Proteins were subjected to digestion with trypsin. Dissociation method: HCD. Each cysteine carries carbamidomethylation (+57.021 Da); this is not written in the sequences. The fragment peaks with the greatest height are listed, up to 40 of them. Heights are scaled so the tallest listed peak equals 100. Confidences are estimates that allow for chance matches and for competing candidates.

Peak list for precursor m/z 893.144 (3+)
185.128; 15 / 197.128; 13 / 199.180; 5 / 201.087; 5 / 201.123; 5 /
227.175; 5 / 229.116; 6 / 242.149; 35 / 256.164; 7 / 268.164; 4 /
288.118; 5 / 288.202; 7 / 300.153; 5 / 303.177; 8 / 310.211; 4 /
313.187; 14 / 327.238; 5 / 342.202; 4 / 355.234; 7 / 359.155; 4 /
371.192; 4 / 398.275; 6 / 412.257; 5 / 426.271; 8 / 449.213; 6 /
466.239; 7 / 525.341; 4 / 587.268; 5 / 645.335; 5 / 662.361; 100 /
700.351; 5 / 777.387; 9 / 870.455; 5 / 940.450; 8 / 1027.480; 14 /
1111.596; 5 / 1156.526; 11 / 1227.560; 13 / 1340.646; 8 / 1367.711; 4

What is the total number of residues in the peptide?
It contains 26 residues.

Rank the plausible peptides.
GIALAVTDAALDLILAESYDPVYGAR
ID confidence: secure

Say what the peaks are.
303.177 = y(3); 466.239 = y(4); 662.361 = y(6); 777.387 = y(7); 940.450 = y(8); 1027.480 = y(9); 1156.526 = y(10); 1227.560 = y(11); 1340.646 = y(12); 242.149 = b(3); 355.234 = b(4); 426.271 = b(5); 525.341 = b(6); 1111.596 = b(12); 449.213 = y(4)-NH3; 645.335 = y(6)-NH3; 327.238 = a(4); 398.275 = a(5); 185.128 = internal-IA; 197.128 = internal-PV; 199.180 = internal-LI-CO; 201.087 = internal-AE; 201.123 = internal-VT; 227.175 = internal-LI; 229.116 = internal-LD; 256.164 = internal-ALA; 288.118 = internal-TDA; 300.153 = internal-ALD; 342.202 = internal-LDL; 359.155 = internal-TDAA; 371.192 = internal-DAAL

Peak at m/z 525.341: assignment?
What appears at m/z 525.341 is b(6), namely the first 6 residues (GIALAV), charge 1+.

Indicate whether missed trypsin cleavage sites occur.
Missed cleavages: none.

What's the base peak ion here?
The ion y(6) gives the peak at m/z 662.361; it corresponds to the last 6 residues (PVYGAR), charge 1+.

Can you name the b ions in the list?
b3, b4, b5, b6 and b12.